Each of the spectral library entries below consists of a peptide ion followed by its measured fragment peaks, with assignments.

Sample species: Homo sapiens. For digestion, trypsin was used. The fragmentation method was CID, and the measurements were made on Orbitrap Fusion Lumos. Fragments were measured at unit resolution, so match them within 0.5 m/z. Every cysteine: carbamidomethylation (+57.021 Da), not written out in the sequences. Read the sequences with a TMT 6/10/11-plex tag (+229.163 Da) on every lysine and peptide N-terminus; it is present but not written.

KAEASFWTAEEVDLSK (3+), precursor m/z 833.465
(376.3 1787) (y1);(463.4 4296) (y2);(473.4 1005) (b5(2+));(489.4 1206);(532.7 806);(546.8 1460) (b6(2+));(560.7 1337) (y8(2+));(576.5 3171) (y3);(596.3 905);(603.5 1509)
(626.0 947);(640.0 3064) (b7(2+));(658.5 1279) (b2);(681.5 879) (b8-H2O(2+));(690.5 4177) (b8(2+));(691.5 6293) (y4);(717.0 1838) (b9-H2O(2+));(726.1 2649) (b9(2+));(767.5 1097);(790.5 9999) (y5 or b10(2+))
(801.6 1470);(855.1 9789) (b11(2+));(881.6 1285);(904.6 6284) (b12(2+));(919.6 2364) (y6);(962.1 9677) (b13(2+));(1004.6 889);(1005.6 1792);(1018.7 7607) (b14(2+));(1048.7 2556) (y7)
(1053.1 893) (b15-H2O(2+));(1062.2 4057) (b15(2+));(1092.7 968) (b6);(1119.8 1878) (y8);(1135.0 1103);(1170.9 1378);(1171.9 814);(1220.8 1316) (y9);(1278.8 917) (b7);(1480.8 1057)
Posterior probability: 99%

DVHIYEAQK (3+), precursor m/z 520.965
(277.3 762);(283.1 278);(291.3 3049) (b3(2+));(293.2 586);(333.7 444);(345.3 1188) (b1);(347.8 4267) (b4(2+));(364.2 635);(376.4 3454) (y1);(415.4 1177)
(429.4 3493) (b5(2+));(434.4 916) (y5(2+));(444.4 758) (b2);(479.9 837);(487.3 545) (y2-NH3);(489.0 460);(490.9 630) (y6(2+));(493.9 9999) (b6(2+));(494.8 437);(504.4 4409) (y2)
(505.3 1067) (y2 M+1);(509.3 296);(515.1 1571) (prec-H2O(3+));(529.4 2571) (b7(2+));(537.8 770);(558.4 327) (y3-NH3);(575.4 5205) (y3);(576.4 292) (y3 M+1);(579.4 272);(581.4 4765) (b3)
(582.4 302) (b3 M+1);(593.4 2658) (b8(2+));(609.0 1341) (y8(2+));(686.4 289) (y4-H2O);(687.4 328) (y4-NH3);(694.5 2785) (b4);(704.5 3569) (y4);(705.5 343) (y4 M+1);(857.5 280) (b5);(867.5 2301) (y5)
Posterior probability: 99%

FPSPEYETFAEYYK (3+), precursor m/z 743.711
(376.3 4558) (y1);(377.3 1023);(411.2 536);(429.2 682);(539.4 8417) (y2);(540.5 2705);(582.1 1833) (b8-H2O(2+));(591.2 1467) (b8(2+));(655.7 8110) (b9-H2O(2+));(656.5 461)
(662.7 420);(664.8 2517) (b9(2+));(691.1 572) (b10-H2O(2+));(700.2 6596) (b10(2+));(702.5 3610) (y3);(703.4 1598) (y3 M+1);(705.8 958);(722.7 561);(732.1 429);(755.7 624)
(764.8 9521) (b11(2+));(767.6 843);(787.5 551) (b5);(796.3 437);(831.5 2058) (y4);(832.5 1538);(845.9 2147) (b12(2+));(846.5 8588);(877.5 519);(900.9 1880)
(901.5 9999);(902.5 1880) (y5);(903.5 908) (y5 M+1);(927.4 1047) (b13(2+) or y13(2+));(928.1 6352);(1079.5 643) (b7);(1080.6 622);(1181.7 562);(1327.7 426) (b9);(1328.7 843)
Posterior probability: 99%

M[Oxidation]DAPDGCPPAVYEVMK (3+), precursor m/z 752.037
(266.2 571);(365.2 1193);(376.3 3386) (y1);(392.2 739);(449.8 449) (y5(2+));(499.6 413) (y6(2+));(507.4 6782) (y2);(508.4 321) (y2 M+1);(545.3 449);(563.3 1251) (b3)
(593.8 434) (b9(2+));(606.4 2595) (y3);(620.4 400) (b10-H2O(2+));(622.9 491) (y9-H2O(2+));(629.4 2661) (b10(2+));(632.0 9052) (y9(2+));(657.4 1466);(665.0 329);(669.9 472) (b11-H2O(2+));(678.9 7734) (b11(2+))
(735.5 1754) (y4);(756.5 467);(760.5 880) (b12(2+));(775.5 321) (b5);(825.0 2946) (b13(2+));(865.6 370) (b14-H2O(2+));(874.6 9071) (b14(2+));(887.5 389);(898.6 5390) (y5);(899.5 563) (y5 M+1)
(940.1 3283);(974.5 338) (b7-H2O);(991.7 462);(992.5 9999) (b7);(993.4 1057) (b7 M+1);(997.7 900) (y6);(1086.5 380);(1257.6 815) (b10);(1262.8 427) (y9);(1356.7 1584) (b11)
Posterior probability: 99%